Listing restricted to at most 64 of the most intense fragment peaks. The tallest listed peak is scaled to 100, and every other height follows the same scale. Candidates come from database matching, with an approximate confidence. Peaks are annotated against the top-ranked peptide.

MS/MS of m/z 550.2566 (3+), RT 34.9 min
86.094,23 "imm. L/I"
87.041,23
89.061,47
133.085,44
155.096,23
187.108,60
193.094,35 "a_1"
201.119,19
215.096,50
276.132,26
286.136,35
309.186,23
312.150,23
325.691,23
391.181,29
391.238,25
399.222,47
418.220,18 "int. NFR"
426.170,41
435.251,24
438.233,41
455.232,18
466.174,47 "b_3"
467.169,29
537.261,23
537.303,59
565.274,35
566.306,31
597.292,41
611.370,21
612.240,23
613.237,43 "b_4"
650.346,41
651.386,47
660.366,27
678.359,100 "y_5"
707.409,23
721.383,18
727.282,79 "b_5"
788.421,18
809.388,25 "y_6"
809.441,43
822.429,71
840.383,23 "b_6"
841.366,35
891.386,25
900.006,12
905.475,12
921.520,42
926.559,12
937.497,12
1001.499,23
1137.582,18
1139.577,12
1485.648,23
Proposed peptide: [Carbamidomethyl]-YMNFNLMENFRL (confidence 40%); or other (confidence 60%)
Observed mass: 1647.748 Da

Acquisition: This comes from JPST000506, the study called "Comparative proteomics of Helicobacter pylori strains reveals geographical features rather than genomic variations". Recorded for this sample: organism: Helicobacter pylori. The peptides come from proteins digested with trypsin.